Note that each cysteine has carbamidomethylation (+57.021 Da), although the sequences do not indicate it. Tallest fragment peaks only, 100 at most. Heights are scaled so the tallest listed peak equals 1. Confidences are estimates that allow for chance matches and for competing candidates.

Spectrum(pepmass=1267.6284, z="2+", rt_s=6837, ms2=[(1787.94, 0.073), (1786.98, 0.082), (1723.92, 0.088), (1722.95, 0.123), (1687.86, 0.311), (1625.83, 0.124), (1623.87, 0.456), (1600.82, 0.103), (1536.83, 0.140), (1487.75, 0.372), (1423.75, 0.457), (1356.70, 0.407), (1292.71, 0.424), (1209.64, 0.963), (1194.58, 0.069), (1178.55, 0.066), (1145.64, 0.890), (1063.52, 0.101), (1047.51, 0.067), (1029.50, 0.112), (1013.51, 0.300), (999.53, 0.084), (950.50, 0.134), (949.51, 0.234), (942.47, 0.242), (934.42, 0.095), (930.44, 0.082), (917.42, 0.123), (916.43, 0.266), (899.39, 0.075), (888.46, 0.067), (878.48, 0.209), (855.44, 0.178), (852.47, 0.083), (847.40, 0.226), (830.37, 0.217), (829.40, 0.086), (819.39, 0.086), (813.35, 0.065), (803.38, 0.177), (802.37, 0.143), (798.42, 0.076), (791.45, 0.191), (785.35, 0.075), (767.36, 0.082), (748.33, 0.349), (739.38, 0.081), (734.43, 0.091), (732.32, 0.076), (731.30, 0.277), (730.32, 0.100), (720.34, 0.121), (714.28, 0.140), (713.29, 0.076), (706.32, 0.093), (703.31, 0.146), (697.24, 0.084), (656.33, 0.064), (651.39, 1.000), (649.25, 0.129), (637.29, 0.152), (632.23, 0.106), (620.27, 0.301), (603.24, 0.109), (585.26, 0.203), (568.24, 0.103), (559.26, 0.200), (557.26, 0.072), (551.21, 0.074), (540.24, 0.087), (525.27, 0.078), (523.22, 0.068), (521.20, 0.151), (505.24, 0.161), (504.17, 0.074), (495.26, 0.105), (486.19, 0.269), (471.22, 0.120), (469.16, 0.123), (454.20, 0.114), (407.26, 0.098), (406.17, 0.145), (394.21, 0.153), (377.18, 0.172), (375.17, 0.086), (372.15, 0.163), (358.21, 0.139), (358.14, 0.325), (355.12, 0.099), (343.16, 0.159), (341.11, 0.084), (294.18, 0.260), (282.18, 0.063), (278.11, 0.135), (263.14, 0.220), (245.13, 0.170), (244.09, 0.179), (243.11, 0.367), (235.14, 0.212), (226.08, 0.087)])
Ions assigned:
y2+ +FK	294.18
y3+ +I	407.26
y5+ +PF	651.39
y6+ +M(ox)	798.42
y7+ +G	855.44
y8+ +S	942.47
y9+ +A	1013.51
y11+ +PV	1209.64
y12+ +F	1356.70
y13+ +M	1487.75
y14+ +I	1600.82
y15+ +S	1687.86
b2+ +VY	263.14
b3+ +N	377.18
b4+ +Q	505.24
b5+ +D	620.27
b6+ +Q	748.33
b7+ +V	847.40
b8+ +S	934.42
b9+ +I	1047.51
b10+ +M	1178.55
y6-CH4SO+	734.43
y7-CH4SO+	791.45
y8-CH4SO+	878.48
y9-CH4SO+	949.51
y11-CH4SO+	1145.64
y12-CH4SO+	1292.71
y13-CH4SO+	1423.75
y14-CH4SO+	1536.83
y15-CH4SO+	1623.87
b2-H2O+	245.13
b5-NH3+	603.24
b6-H2O+	730.32
b6-NH3+	731.30
b7-NH3+	830.37
b9-H2O+	1029.50
a2+	235.14
a6+	720.34
int NQ	243.11
int QD	244.09
int YN	278.11
int DQV	343.16
int NQD	358.14
int PFI	358.21
int QDQ	372.15
int YNQ	406.17
int QDQV	471.22
int NQDQ	486.19
int YNQD	521.20
int PVASGM(ox)	559.26
Interpretation: VYNQDQVSIMFPVASGM(ox)PFIFK
Estimated confidence: secure
Modifications: oxidation on M17 | Formula: C118H176N26O32S2 | Precursor mass error: +1.5 ppm | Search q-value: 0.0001 | Precursor neutral mass: 2533.242 Da | Order taken from the database: V1-Y2, P12-V13, P18-F19, F21-K22

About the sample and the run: The sample derives from Bombyx mori. Sample details: material: whole animal; time: egg, freshly laid (white); stage: egg. The sample was digested using trypsin. Peptides were fragmented with HCD and the spectra were recorded on Orbitrap Exploris 480.